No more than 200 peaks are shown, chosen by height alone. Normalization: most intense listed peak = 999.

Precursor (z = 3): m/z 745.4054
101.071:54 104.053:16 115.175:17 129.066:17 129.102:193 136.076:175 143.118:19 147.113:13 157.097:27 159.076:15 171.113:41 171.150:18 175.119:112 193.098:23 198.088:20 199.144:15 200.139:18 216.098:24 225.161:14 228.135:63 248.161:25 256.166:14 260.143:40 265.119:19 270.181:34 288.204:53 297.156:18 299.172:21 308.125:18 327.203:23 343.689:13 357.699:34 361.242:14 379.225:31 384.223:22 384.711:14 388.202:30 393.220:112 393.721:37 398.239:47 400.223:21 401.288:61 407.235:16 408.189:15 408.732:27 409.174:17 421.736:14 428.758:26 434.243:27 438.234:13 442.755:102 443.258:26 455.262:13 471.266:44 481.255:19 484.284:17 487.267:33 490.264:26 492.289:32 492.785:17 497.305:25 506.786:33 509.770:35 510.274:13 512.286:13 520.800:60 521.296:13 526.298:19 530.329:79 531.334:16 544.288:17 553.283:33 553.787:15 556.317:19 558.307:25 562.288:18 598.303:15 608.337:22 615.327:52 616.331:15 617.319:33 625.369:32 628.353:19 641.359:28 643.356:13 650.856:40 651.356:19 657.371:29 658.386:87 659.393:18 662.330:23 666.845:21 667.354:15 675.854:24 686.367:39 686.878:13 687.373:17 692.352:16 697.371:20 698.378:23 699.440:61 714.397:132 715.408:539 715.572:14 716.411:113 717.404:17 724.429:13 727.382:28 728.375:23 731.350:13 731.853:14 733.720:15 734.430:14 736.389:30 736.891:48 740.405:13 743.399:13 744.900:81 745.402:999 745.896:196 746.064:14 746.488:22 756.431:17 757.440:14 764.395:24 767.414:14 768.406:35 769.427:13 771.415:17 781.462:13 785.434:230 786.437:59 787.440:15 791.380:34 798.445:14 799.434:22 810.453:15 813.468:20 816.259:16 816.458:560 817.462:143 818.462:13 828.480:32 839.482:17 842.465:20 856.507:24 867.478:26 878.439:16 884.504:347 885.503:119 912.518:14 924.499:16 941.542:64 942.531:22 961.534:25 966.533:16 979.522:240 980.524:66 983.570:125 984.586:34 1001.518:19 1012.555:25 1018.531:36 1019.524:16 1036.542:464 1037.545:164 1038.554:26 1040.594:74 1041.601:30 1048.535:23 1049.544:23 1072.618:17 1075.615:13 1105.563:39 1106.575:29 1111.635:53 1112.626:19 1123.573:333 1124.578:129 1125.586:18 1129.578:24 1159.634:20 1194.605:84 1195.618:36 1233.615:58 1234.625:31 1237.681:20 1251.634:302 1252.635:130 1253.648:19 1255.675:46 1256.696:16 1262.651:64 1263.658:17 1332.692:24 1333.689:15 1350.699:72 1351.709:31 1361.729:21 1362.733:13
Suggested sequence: MKQVQVAVVGASGYTGQELLR, probability 0.98
Mods: none
Chemical formula: C97H164N28O30S
Calculated monoisotopic mass: 2233.1889 Da
Precursor error: +2.5 ppm
Bonds covered: 19 of 20
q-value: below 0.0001
From protein: N-acetyl-gamma-glutamyl-phosphate reductase (argC, B2UKZ6)
Position in protein: 1-21
Neutral mass: 2233.194 Da
Ions assigned:
- 101.071: imm(Q)
- 104.053: imm(M)
- 129.066: int GA
- 129.102: int VG-CO
- 136.076: imm(Y)
- 143.118: int VA-CO
- 157.097: int VG
- 159.076: int AS
- 171.113: int VA
- 171.150: int VV-CO
- 175.119: y1
- 198.088: int GAS-H2O
- 199.144: int VV
- 200.139: int QV-CO
- 216.098: int GAS
- 228.135: int QV
- 256.166: int VVG
- 260.143: b2
- 265.119: int YT
- 270.181: int VAV
- 288.204: y2
- 299.172: int QVA
- 308.125: int SGY
- 327.203: int VQV
- 357.699: b6++
- 384.711: b7-NH3++
- 388.202: b3
- 393.220: b7++
- 393.721: b7++ isotope
- 398.239: int VQVA
- 400.223: y7-NH3++
- 401.288: y3
- 408.732: y7++
- 409.174: int SGYT
- 434.243: b8-NH3++
- 442.755: b8++
- 443.258: b8++ isotope
- 455.262: int QVQV
- 481.255: y8-H2O++
- 484.284: int KQVQ
- 487.267: b4
- 490.264: y8++
- 492.289: b9++
- 509.770: y9-H2O++
- 510.274: y9-H2O++ isotope
- 512.286: b10-NH3++
- 520.800: b10++
- 530.329: y4
- 531.334: y4 isotope
- 553.283: y10-H2O++
- 553.787: y10-H2O++ isotope
- 556.317: b11++
- 562.288: y10++
- 598.303: b5-NH3
- 615.327: b5
- 616.331: b5 isotope
- 617.319: y12-H2O++
- 641.359: y5-NH3
- 658.386: y5
- 659.393: y5 isotope
- 666.845: y13-H2O++
- 675.854: y13++
- 697.371: b6-NH3
- 698.378: y6-NH3
- 714.397: b6
- 715.408: y6
- 716.411: y6 isotope
- 745.402: parent+++
- 757.440: a7
- 768.406: b7-NH3
- 785.434: b7
- 786.437: b7 isotope
- 787.440: b7 2nd isotope
- 798.445: y7-H2O
- 799.434: y7-NH3
- 816.458: y7
- 817.462: y7 isotope
- 818.462: y7 2nd isotope
- 856.507: a8
- 867.478: b8-NH3
- 884.504: b8
- 885.503: b8 isotope
- 979.522: y8
- 980.524: y8 isotope
- 983.570: b9
- 1018.531: y9-H2O
- 1036.542: y9
- 1037.545: y9 isotope
- 1038.554: y9 2nd isotope
- 1040.594: b10
- 1041.601: b10 isotope
- 1105.563: y10-H2O
- 1106.575: y10-H2O isotope
- 1111.635: b11
- 1123.573: y10
- 1124.578: y10 isotope
- 1125.586: y10 2nd isotope
- 1194.605: y11
- 1195.618: y11 isotope
- 1233.615: y12-H2O
- 1234.625: y12-H2O isotope
- 1237.681: b13-H2O
- 1251.634: y12
- 1252.635: y12 isotope
- 1253.648: y12 2nd isotope
- 1255.675: b13
- 1332.692: y13-H2O
- 1333.689: y13-H2O isotope
- 1350.699: y13
- 1351.709: y13 isotope
Apparently also in the isolation window: KVCSMLEPLQITK [z=2] - y1 147.113, y2 248.161, y3 361.242, y6 699.440, b7 791.380, y7 828.480, b9 1001.518, b10 1129.578, y10 1159.634, y11 1262.651

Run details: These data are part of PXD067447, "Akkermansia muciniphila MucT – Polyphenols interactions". Derived from Akkermansia muciniphila ATCC BAA-835. Experimental condition: strain: MucT (ATCC BAA-835); material: cells; medium: basal medium; treatment: vehicle control; time: 12 h. Peptides were produced with trypsin as the protease. The mass spectrometer used was Orbitrap Exploris 480, with HCD as the fragmentation method.